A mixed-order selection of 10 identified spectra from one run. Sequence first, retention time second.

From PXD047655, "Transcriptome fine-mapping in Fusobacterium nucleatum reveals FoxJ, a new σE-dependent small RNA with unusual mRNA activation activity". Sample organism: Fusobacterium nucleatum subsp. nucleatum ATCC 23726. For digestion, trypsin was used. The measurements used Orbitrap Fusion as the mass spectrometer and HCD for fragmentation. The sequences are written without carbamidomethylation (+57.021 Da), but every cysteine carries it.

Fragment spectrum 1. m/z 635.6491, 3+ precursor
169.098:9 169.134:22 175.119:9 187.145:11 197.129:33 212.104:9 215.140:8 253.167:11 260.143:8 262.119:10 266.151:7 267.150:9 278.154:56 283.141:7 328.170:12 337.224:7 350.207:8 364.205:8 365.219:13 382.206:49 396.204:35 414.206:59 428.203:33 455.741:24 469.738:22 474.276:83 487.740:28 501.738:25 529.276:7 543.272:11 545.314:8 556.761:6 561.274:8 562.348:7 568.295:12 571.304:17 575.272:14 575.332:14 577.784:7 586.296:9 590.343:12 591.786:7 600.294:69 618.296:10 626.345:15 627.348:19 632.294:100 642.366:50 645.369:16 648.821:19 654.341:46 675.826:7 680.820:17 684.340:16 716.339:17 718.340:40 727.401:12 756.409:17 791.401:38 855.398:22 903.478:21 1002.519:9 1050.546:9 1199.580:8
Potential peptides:
#1 RPM[Oxidation]IGM[Oxidation]HFFNPAPVMK	99%
Assigned peaks: 260.143 [y2-H2O], 266.151 [internal PAP], 278.154 [y2], 283.141 [internal NPA], 328.170 [internal PVM], 365.219 [internal PAPV], 428.203 [b7 2+], 474.276 [y4], 501.738 [b8 2+], 545.314 [y5], 571.304 [b5], 575.272 [b9 2+], 632.294 [b10 2+], 642.366 [y6], 654.341 [b6-CH4SO], 680.820 [b11 2+], 716.339 [b12 2+], 718.340 [b6], 756.409 [y7], 791.401 [b7-CH4SO], 855.398 [b7], 903.478 [y8], 1050.546 [y9], 1199.580 [b10-CH4SO]
RT (min): 69.5

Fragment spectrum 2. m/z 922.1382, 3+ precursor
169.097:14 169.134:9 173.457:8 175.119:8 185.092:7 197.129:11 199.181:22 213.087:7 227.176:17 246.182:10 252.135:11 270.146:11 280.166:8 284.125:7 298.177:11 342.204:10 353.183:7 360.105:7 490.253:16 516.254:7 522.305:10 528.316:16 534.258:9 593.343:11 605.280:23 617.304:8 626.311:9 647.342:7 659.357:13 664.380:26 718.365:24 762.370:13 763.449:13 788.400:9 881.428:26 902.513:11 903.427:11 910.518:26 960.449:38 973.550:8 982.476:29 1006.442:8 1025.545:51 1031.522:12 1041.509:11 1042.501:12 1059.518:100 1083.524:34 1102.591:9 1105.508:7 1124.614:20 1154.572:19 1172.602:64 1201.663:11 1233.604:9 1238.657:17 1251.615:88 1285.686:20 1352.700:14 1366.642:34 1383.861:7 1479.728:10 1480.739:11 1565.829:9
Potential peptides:
#1 KNTALMEDGVILIDPATTYIDDEVK	99%
Assigned peaks: 169.097 [internal PA], 185.092 [internal DP-CO], 199.181 [internal IL-CO], 213.087 [internal DP], 227.176 [internal IL], 246.182 [y2], 252.135 [internal PAT-H2O], 270.146 [internal PAT], 284.125 [internal DPA], 342.204 [internal LID], 360.105 [internal DDE], 490.253 [y4], 528.316 [b5], 534.258 [internal PATTY], 605.280 [y5], 617.304 [y11-H2O 2+], 626.311 [y11 2+], 647.342 [internal PATTYI], 659.357 [b6], 718.365 [y6], 788.400 [b7], 881.428 [y7], 903.427 [b8], 960.449 [b9], 982.476 [y8], 1031.522 [a10], 1041.509 [b10-H2O], 1042.501 [b10-NH3], 1059.518 [b10], 1083.524 [y9], 1154.572 [y10], 1172.602 [b11], 1233.604 [y11-H2O], 1251.615 [y11], 1285.686 [b12], 1366.642 [y12], 1479.728 [y13], 1480.739 [y13 isotope]
RT (min): 108.7

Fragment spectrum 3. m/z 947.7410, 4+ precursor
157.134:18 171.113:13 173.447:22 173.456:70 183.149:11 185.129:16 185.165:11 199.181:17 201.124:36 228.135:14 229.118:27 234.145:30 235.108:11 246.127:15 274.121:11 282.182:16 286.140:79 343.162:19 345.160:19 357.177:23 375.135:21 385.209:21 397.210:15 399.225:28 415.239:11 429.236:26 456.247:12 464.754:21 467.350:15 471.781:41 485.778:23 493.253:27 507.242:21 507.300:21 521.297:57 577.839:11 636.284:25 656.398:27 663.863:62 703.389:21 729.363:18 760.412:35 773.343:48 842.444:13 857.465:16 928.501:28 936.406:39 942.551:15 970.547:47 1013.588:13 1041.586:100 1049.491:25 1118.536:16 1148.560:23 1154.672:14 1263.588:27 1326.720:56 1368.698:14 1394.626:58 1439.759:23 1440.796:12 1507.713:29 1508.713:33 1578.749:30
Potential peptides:
#1 LGANHPIGPLALGDLIGLDVCLAIMDVLYHETGDSK	99%
Assigned peaks: 157.134 [internal LA-CO], 171.113 [b2], 185.129 [internal LA], 201.124 [internal DL-CO], 229.118 [internal DL], 234.145 [y2], 246.127 [internal CL-CO], 274.121 [internal CL], 282.182 [internal PLA], 286.140 [internal LGD], 345.160 [internal CLA], 357.177 [internal ALGD], 375.135 [internal DVC], 385.209 [internal GLDV], 399.225 [internal LGDL], 429.236 [b9 2+], 485.778 [b10 2+], 493.253 [b5], 507.242 [y5], 521.297 [b11 2+], 577.839 [b12 2+], 636.284 [y6], 663.863 [b14 2+], 703.389 [b7], 760.412 [b8], 773.343 [y7], 857.465 [b9], 936.406 [y8], 942.551 [a10], 970.547 [b10], 1013.588 [a11], 1041.586 [b11], 1049.491 [y9], 1118.536 [y20 2+], 1148.560 [y10], 1154.672 [b12], 1263.588 [y11], 1326.720 [b14], 1394.626 [y12], 1507.713 [y13], 1508.713 [y13 isotope], 1578.749 [y14]
RT (min): 134.4

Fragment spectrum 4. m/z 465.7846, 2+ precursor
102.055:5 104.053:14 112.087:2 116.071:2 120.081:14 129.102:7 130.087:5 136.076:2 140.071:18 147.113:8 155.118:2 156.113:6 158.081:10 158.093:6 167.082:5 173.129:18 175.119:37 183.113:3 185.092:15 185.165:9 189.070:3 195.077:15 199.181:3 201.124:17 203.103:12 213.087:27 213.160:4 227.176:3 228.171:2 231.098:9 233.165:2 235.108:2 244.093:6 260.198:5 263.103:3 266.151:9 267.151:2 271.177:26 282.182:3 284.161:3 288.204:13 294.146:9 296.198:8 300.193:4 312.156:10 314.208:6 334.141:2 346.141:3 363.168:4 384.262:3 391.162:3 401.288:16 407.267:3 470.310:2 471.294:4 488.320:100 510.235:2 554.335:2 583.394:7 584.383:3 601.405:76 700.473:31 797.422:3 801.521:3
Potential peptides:
#1 ETVLSILR	99%
Assigned peaks: 102.055 [a1], 112.087 [imm(R-NH3)], 158.093 [y1-NH3], 173.129 [internal TV-CO], 175.119 [y1], 183.113 [internal TV-H2O], 185.165 [internal VL-CO], 199.181 [internal IL-CO], 201.124 [internal TV], 203.103 [a2], 213.087 [b2-H2O], 213.160 [internal VL], 227.176 [internal IL], 231.098 [b2], 271.177 [y2-NH3], 282.182 [internal VLS-H2O], 288.204 [y2], 296.198 [internal TVL-H2O], 300.193 [internal VLS], 312.156 [b3-H2O], 314.208 [internal TVL], 384.262 [y3-NH3], 401.288 [y3], 470.310 [y4-H2O], 471.294 [y4-NH3], 488.320 [y4], 583.394 [y5-H2O], 584.383 [y5-NH3], 601.405 [y5], 700.473 [y6], 801.521 [y7]
RT (min): 87.3

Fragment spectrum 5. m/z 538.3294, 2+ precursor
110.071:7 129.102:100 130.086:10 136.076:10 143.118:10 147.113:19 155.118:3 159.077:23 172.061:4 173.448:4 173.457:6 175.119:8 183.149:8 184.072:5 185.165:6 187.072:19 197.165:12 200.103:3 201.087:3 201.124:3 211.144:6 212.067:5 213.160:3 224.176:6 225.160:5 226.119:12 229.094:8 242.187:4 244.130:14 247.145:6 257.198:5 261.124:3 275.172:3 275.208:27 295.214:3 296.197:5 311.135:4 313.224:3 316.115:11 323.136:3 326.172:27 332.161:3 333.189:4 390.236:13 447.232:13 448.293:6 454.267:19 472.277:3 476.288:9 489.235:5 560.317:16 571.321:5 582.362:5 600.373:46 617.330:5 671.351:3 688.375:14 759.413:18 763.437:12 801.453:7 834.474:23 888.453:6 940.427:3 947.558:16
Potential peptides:
#1 KLAYPIDKK	99%
Assigned peaks: 129.102 [y1-H2O], 130.086 [y1-NH3], 136.076 [imm(Y)], 147.113 [y1], 224.176 [b2-H2O], 225.160 [b2-NH3], 242.187 [b2], 257.198 [y2-H2O], 275.208 [y2], 295.214 [b3-H2O], 296.197 [b3-NH3], 313.224 [b3], 326.172 [internal PID], 332.161 [internal AYP], 390.236 [y3], 448.293 [a4], 454.267 [internal PIDK], 476.288 [b4], 489.235 [internal YPID], 582.362 [y5-H2O], 600.373 [y5], 763.437 [y6], 801.453 [b7], 834.474 [y7], 947.558 [y8]
RT (min): 36.4

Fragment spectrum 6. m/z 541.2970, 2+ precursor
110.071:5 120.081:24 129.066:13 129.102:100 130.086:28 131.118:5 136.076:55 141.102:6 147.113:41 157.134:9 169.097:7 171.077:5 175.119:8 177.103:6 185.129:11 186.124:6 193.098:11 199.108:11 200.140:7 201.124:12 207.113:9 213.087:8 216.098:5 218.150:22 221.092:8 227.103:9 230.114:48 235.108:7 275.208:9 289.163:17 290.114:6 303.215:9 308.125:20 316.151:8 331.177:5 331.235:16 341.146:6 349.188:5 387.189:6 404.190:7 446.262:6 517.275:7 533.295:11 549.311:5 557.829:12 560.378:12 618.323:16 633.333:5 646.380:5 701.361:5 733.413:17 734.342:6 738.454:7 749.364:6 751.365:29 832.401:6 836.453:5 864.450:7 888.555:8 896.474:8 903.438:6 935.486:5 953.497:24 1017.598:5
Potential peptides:
#1 KGYSLSDLAK	99%
Assigned peaks: 129.102 [y1-H2O], 130.086 [y1-NH3], 136.076 [imm(Y)], 147.113 [y1], 157.134 [internal LA-CO], 169.097 [b2-NH3], 185.129 [internal LA], 186.124 [b2], 193.098 [internal GY-CO], 200.140 [y2-H2O], 201.124 [y2-NH3], 218.150 [y2], 221.092 [internal GY], 290.114 [internal GYS-H2O], 308.125 [internal GYS], 316.151 [internal LSD], 331.177 [b3-H2O], 331.235 [y3], 349.188 [b3], 387.189 [internal SDLA], 446.262 [y4], 533.295 [y5], 618.323 [b6-H2O], 646.380 [y6], 733.413 [y7], 734.342 [b7-NH3], 751.365 [b7], 836.453 [a8], 864.450 [b8], 896.474 [y8], 935.486 [b9], 953.497 [y9]
Probable co-eluting peptide: GASGYAPENTLTAIKK (3+, m/z 540.96): 129.066 [b2], 216.098 [b3], 275.208 [y2], 560.378 [y5], 888.555 [y8], 1017.598 [y9]
RT (min): 60.0

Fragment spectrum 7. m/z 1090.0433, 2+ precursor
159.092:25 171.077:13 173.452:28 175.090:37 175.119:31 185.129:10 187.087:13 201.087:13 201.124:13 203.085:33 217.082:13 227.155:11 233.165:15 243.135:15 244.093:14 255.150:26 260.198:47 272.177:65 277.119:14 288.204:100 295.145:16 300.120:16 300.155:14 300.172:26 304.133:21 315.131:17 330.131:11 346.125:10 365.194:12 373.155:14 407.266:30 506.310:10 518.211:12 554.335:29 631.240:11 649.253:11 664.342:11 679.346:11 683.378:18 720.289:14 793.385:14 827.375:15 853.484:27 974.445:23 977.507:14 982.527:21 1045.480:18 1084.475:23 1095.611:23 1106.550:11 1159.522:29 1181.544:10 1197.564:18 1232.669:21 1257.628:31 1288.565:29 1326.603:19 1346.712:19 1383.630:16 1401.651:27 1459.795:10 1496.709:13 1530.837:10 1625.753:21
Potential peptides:
#1 AMTSEEALNHLEGLEFFIK	99%
Assigned peaks: 175.090 [a2], 203.085 [b2], 260.198 [y2], 300.155 [internal LEG], 304.133 [b3], 330.131 [internal EEA], 346.125 [internal SEE], 365.194 [internal LNH], 373.155 [b4-H2O], 407.266 [y3], 554.335 [y4], 631.240 [b6-H2O], 649.253 [b6], 683.378 [y5], 720.289 [b7], 853.484 [y7], 982.527 [y8], 1084.475 [b10], 1095.611 [y9], 1197.564 [b11], 1232.669 [y10], 1326.603 [b12], 1346.712 [y11], 1383.630 [b13], 1459.795 [y12], 1496.709 [b14], 1530.837 [y13], 1625.753 [b15]
Probable co-eluting peptide: WIAENYLENAFCYTDIR (2+, m/z 1089.50): 175.119 [y1], 288.204 [y2], 300.172 [b2], 827.375 [y6], 974.445 [y7], 1045.480 [y8], 1159.522 [y9], 1288.565 [y10], 1401.651 [y11]
RT (min): 118.8

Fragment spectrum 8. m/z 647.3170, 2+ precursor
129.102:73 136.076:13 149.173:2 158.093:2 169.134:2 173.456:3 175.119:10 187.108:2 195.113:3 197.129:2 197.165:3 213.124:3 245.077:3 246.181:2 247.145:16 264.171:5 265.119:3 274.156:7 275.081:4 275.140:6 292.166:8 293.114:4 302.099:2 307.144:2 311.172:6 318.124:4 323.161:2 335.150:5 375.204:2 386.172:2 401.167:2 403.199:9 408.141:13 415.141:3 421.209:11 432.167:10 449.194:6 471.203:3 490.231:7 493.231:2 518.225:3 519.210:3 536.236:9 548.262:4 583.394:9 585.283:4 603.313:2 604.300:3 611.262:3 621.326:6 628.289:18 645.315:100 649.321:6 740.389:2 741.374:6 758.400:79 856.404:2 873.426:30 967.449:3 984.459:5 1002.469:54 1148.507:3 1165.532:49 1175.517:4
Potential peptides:
#1 KYEDLPVNCR	99%
Assigned peaks: 136.076 [imm(Y)], 158.093 [y1-NH3], 169.134 [internal PV-CO], 175.119 [y1], 197.129 [internal PV], 245.077 [internal ED], 264.171 [a2], 265.119 [internal YE-CO], 274.156 [b2-H2O], 275.081 [internal NC], 275.140 [b2-NH3], 292.166 [b2], 293.114 [internal YE], 311.172 [internal PVN], 318.124 [y2-NH3], 323.161 [y5 2+], 335.150 [y2], 403.199 [b3-H2O], 408.141 [internal YED], 421.209 [b3], 432.167 [y3-NH3], 449.194 [y3], 471.203 [internal PVNC], 493.231 [y8-NH3 2+], 518.225 [b4-H2O], 519.210 [b4-NH3], 536.236 [b4], 548.262 [y4], 621.326 [a5], 628.289 [y5-NH3], 645.315 [y5], 649.321 [b5], 741.374 [y6-NH3], 758.400 [y6], 856.404 [y7-NH3], 873.426 [y7], 984.459 [y8-H2O], 1002.469 [y8], 1148.507 [y9-NH3], 1165.532 [y9]
RT (min): 45.5

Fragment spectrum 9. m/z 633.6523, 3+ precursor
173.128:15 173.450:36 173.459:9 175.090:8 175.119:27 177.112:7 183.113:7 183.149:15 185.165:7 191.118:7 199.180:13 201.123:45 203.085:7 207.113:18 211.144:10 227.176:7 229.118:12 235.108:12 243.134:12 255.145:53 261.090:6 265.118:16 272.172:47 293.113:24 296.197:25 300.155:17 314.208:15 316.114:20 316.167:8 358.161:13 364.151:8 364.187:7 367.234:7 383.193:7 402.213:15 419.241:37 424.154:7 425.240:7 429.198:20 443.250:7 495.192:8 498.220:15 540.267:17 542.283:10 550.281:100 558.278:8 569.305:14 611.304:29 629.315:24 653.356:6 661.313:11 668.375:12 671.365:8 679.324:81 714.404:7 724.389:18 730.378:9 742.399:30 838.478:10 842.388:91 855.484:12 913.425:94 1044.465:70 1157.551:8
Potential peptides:
#1 ISLIEDAIMAYEMFPR	98%
Assigned peaks: 173.128 [a2], 175.090 [internal MA-CO], 175.119 [y1], 183.113 [b2-H2O], 199.180 [internal LI-CO], 201.123 [b2], 203.085 [internal MA], 207.113 [internal AY-CO], 227.176 [internal LI], 235.108 [internal AY], 243.134 [internal IE], 255.145 [y2-NH3], 261.090 [internal EM], 265.118 [internal YE-CO], 272.172 [y2], 293.113 [internal YE], 296.197 [b3-H2O], 300.155 [internal DAI], 314.208 [b3], 316.114 [internal EDA], 316.167 [internal AIM], 358.161 [internal IED], 364.151 [internal AYE], 402.213 [y3-NH3], 419.241 [y3], 424.154 [internal YEM], 429.198 [internal IEDA], 443.250 [internal SLIE], 495.192 [internal MAYE], 550.281 [y4], 653.356 [b6-H2O], 661.313 [y5-H2O], 671.365 [b6], 679.324 [y5], 714.404 [a7], 724.389 [b7-H2O], 742.399 [b7], 842.388 [y6], 855.484 [b8], 913.425 [y7], 1044.465 [y8], 1157.551 [y9]
RT (min): 133.0

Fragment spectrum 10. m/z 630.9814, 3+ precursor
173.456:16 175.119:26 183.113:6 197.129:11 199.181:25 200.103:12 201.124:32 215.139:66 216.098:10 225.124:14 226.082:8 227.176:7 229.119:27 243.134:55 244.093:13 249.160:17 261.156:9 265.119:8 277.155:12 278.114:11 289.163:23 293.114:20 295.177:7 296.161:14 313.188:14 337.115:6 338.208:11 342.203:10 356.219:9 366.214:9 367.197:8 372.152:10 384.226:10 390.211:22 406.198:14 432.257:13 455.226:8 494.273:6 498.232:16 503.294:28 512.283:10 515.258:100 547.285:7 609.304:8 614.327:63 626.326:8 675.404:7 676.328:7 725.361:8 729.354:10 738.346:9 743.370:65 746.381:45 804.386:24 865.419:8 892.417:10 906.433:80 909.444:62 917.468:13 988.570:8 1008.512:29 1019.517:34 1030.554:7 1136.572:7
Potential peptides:
#1 QALAQNEQVYNELSQR	99%
Assigned peaks: 175.119 [y1], 200.103 [b2], 295.177 [b3-H2O], 296.161 [b3-NH3], 313.188 [b3], 366.214 [b4-H2O], 367.197 [b4-NH3], 372.152 [internal QNE], 384.226 [b4], 390.211 [y3], 455.226 [y7 2+], 494.273 [b5-H2O], 503.294 [y4], 512.283 [b5], 609.304 [b6-NH3], 614.327 [y5-H2O], 626.326 [b6], 729.354 [y6-NH3], 738.346 [b7-NH3], 746.381 [y6], 865.419 [b8-H2O], 892.417 [y7-NH3], 909.444 [y7], 1008.512 [y8], 1136.572 [y9]
Probable co-eluting peptide: ELLYEVPEGGR (2+, m/z 631.33): 243.134 [b2], 289.163 [y3], 356.219 [b3], 515.258 [y5], 743.370 [y7], 906.433 [y8], 1019.517 [y9]
RT (min): 71.3